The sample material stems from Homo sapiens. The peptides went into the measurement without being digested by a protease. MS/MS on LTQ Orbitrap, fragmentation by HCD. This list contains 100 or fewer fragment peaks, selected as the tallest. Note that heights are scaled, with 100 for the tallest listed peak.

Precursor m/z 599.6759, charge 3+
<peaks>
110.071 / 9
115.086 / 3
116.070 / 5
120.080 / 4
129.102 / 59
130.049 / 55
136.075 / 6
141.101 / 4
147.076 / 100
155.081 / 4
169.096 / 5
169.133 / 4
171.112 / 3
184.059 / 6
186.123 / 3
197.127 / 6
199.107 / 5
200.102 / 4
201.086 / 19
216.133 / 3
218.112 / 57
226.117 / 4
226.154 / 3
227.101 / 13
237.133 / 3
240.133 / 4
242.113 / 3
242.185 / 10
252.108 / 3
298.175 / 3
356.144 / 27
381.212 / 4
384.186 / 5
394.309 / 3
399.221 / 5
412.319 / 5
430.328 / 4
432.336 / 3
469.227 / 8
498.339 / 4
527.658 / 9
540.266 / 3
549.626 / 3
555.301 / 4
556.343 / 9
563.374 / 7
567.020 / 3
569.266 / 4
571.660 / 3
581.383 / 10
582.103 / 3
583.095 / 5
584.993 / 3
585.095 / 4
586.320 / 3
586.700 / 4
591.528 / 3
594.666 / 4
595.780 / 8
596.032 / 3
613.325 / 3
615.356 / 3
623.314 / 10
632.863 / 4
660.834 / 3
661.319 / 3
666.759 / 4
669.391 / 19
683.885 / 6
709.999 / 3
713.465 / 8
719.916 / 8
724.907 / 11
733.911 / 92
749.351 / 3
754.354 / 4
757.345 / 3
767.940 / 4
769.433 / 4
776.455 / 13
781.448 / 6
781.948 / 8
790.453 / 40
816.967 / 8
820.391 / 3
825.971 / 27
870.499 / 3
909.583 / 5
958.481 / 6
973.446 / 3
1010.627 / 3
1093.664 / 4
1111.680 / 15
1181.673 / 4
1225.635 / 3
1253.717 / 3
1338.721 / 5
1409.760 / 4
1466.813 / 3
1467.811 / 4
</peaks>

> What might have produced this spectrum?
LKKQSKPVTTPEEIAQ [98%]

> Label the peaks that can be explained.
- 147.076: y1
- 733.911: b13²⁺
- 218.112: y2
- 130.049: y1-NH3
- 790.453: b14²⁺
- 356.144: int(PEE)
- 825.971: b15²⁺
- 201.086: y2-NH3
- 669.391: b12²⁺
- 1111.680: b10
- 227.101: int(PE)
- 724.907: b13-H2O²⁺
- 242.185: b2
- 556.343: b10²⁺
- 469.227: int(PEEI)
- 713.465: b6
- 781.948: b14-H2O²⁺ iso1
- 816.967: b15-H2O²⁺
- 197.127: int(PV)
- 781.448: b14-H2O²⁺
- 399.221: int(PVTT)
- 199.107: int(TP)
- 909.583: b8
- 1467.811: b13 iso1
- 169.133: int(PV-CO)
- 1093.664: b10-H2O
- 498.339: b4
- 200.102: y2-H2O
- 298.175: int(PVT)
- 171.112: int(TP-CO)
- 216.133: int(SK)
- 226.154: int(KP)
- 540.266: int(PEEIA)
- 1466.813: b13
- 1010.627: b9

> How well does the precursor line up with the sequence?
That is an error of +0.8 ppm, since the calculated m/z is 599.6754.

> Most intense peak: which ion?
Assignment for m/z 147.076: y1, i.e. the last residue (Q), charge 1+.

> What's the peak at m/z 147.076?
m/z 147.076 is assigned as y1, that is, the last residue (Q), charge 1+.